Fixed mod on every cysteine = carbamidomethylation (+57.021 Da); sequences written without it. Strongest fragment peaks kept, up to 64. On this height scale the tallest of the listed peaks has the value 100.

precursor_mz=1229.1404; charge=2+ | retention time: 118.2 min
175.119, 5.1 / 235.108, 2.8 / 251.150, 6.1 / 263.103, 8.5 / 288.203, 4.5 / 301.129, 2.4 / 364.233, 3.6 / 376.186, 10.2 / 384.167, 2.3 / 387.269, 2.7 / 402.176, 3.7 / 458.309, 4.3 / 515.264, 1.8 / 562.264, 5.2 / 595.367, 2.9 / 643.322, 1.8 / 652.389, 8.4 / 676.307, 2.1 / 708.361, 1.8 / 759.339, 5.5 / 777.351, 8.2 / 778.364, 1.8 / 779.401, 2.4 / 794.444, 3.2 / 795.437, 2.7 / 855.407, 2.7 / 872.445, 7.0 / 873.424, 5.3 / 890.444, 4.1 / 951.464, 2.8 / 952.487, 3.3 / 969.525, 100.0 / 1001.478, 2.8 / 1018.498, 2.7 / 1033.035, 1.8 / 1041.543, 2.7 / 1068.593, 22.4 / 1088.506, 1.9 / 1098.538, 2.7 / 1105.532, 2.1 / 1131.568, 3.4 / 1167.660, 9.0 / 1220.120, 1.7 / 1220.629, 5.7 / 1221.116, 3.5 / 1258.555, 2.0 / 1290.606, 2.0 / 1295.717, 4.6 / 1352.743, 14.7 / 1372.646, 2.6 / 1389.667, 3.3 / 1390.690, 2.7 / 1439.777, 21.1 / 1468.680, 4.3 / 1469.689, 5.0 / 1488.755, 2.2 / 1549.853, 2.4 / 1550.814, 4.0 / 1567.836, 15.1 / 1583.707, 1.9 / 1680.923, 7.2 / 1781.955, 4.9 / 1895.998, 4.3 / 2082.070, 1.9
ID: DFIWNTLQSGQVVPGYGHAVLR (confident, 99%)
Mods: none
Monoisotopic mass: 2456.2601 Da
Backbone bonds with an ion: 18 of 21
From protein: Citrate synthase (NEMVEDRAFT_v1g82156, A7RI62)
Residues whose order the peaks leave open: D1-F2, P14-Y16
Ions assigned: y9 (969.525); y10 (1068.593); y14 (1439.777); y15 (1567.836); y13 (1352.743); b3 (376.186); y11 (1167.660); b2 (263.103); y6 (652.389); b6 (777.351); y16 (1680.923); p-NH3²⁺ (1220.629); b6-H2O (759.339); b7-NH3 (873.424); b4 (562.264); y1 (175.119); y17 (1781.955); y12 (1295.717); y2 (288.203); y4 (458.309); y18 (1895.998); b7 (890.444); y15-NH3 (1550.814); internal WNT (402.176); b12 (1389.667); y9-NH3 (952.487); y5 (595.367); b8-NH3 (1001.478); a2 (235.108); b8 (1018.498); y19²⁺ (1041.543); y3 (387.269); b12-NH3 (1372.646); internal WN (301.129); internal WNT-H2O (384.167); b13 (1488.755); b5 (676.307); b9 (1105.532); b11 (1290.606); b9-NH3 (1088.506); y19 (2082.070); internal IWNT (515.264); y19-NH3²⁺ (1033.035); p-H2O²⁺ (1220.120)

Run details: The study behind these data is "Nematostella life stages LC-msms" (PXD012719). The sample was prepared from Nematostella vectensis. Cleavage enzyme: trypsin. Instrument and fragmentation method: Q Exactive, HCD.